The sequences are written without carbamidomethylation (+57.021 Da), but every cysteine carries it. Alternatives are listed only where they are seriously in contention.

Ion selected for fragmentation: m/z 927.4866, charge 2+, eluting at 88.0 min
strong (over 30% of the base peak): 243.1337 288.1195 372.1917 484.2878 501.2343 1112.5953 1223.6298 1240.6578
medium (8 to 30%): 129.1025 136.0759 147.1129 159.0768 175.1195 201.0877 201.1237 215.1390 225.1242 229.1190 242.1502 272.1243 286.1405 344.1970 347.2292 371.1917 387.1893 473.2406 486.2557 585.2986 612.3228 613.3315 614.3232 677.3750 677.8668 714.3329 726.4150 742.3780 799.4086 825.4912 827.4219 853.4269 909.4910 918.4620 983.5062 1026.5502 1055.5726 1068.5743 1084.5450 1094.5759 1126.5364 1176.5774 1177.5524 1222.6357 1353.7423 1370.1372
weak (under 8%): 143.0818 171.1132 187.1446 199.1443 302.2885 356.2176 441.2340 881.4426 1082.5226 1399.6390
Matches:
1. (pyro)-QFLELQGETVLEHSLK	0.99
Modified residues: cyclisation to pyroglutamate on the N-terminus | Precursor error: +0.8 ppm | Explained intensity: 71% | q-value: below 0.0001 | Source protein: 2-C-methyl-D-erythritol 4-phosphate cytidylyltransferase, chloroplastic (CMS, D7G3Q7) | Location: 79-94 | Organism: Ectocarpus siliculosus | Precursor neutral mass: 1852.959 Da
Fragment assignments:
129.1025  y1-H2O+
147.1129  y1+
201.1237  int. TV
215.1390  int. LE-CO
225.1242  int. LE-H2O
242.1502  int. LQ
243.1337  int. LE
288.1195  int. GET
344.1970  a3+
347.2292  y3+
356.2176  int. LEL
371.1917  int. ELQ
372.1917  b3+
387.1893  int. GETV
473.2406  a4+
484.2878  y4+
501.2343  b4+
612.3228  y11-NH3++
613.3315  y5+
614.3232  b5+
677.3750  y12++
726.4150  y6+
742.3780  b6+
825.4912  y7+
1055.5726  y9+
1094.5759  y10-H2O+
1112.5953  y10+
1222.6357  y11-H2O+
1223.6298  b11-H2O+
1240.6578  y11+
1353.7423  y12+

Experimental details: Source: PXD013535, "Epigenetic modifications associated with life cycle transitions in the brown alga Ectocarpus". This one is from Ectocarpus siliculosus. The sample: strain: Ec32; material: histones from isolated nuclei; extract: acid-extracted histones, SDS-PAGE gel band, protease digest. The proteins underwent trypsin digestion. Spectra were acquired by HCD fragmentation; the instrument was Q Exactive HF-X.